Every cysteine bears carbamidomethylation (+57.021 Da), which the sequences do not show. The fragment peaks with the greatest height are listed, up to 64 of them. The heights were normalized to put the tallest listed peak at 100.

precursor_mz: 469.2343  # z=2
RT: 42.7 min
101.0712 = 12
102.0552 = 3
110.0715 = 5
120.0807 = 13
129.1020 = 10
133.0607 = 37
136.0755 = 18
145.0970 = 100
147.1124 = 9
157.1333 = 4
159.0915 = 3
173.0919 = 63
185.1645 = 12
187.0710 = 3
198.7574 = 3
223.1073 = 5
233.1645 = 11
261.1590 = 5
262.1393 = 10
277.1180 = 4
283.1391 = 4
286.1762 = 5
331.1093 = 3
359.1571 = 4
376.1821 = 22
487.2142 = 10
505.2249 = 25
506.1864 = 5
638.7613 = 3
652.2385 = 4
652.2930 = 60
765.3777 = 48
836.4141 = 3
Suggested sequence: TALFENDK, 99%
Modified residues: none
Molecular formula: C41H64N10O15
Calculated monoisotopic mass: 936.4553 Da
Precursor mass error: -1.3 ppm
Explained intensity: 78%
Bond coverage: 7 of 7
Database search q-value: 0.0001
Matched peaks: imm E = 102.0552, imm F = 120.0807, y1-H2O = 129.1020, a2 = 145.0970, y1 = 147.1124, b2 = 173.0919, internal LF-CO = 233.1645, internal LF = 261.1590, y2 = 262.1393, internal FE = 277.1180, b3 = 286.1762, y3-NH3 = 359.1571, y3 = 376.1821, y4-H2O = 487.2142, y4 = 505.2249, internal FEND = 506.1864, y5 = 652.2930, y6 = 765.3777, y7 = 836.4141

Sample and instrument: The origin of the sample is Mus musculus. The sample: strain: mHippoE-2; material: hippocampal cell line lysate; extract: RNA pulldown, streptavidin-agarose, biotin elution. The enzyme used for digestion was trypsin. What were the spectra measured on? Q Exactive HF.